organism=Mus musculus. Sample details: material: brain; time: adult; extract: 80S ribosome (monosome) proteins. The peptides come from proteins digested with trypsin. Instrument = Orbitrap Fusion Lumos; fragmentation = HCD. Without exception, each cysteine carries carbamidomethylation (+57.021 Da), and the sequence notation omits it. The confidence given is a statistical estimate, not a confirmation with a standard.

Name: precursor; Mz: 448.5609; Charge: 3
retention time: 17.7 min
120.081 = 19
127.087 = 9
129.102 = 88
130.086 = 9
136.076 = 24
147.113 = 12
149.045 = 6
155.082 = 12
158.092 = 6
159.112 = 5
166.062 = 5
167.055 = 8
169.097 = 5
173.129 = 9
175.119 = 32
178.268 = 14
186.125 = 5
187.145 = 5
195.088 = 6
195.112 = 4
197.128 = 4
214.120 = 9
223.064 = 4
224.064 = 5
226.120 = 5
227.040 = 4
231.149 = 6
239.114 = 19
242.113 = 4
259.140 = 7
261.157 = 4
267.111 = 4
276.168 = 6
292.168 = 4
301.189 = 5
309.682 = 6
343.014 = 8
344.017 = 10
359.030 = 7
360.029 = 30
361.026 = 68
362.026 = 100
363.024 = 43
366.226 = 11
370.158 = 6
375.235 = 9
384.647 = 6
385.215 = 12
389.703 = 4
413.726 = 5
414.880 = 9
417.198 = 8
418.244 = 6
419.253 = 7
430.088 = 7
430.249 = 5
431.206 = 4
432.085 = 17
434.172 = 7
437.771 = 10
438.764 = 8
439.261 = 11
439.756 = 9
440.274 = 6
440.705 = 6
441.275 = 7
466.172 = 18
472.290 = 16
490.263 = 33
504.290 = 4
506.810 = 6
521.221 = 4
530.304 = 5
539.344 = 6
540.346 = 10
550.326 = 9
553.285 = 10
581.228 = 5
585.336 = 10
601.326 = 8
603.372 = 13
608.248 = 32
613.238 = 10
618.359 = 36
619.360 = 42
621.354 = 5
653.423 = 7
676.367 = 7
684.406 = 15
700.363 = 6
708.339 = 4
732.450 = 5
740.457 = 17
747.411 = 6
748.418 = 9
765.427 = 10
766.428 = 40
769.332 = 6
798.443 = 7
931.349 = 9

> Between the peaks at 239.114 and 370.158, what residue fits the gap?
Observed 131.044, residue mass 131.040, matched to methionine (M).

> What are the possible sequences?
THMQDLKDVTR (secure)

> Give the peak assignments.
158.092 y1-NH3 | 175.119 y1 | 239.114 b2 | 259.140 y2-NH3 | 276.168 y2 | 309.682 y5^2+ | 366.226 y6^2+ | 370.158 b3 | 375.235 y3 | 414.880 y10^3+ | 490.263 y4 | 553.285 y9^2+ | 601.326 y5-NH3 | 613.238 b5 | 618.359 y5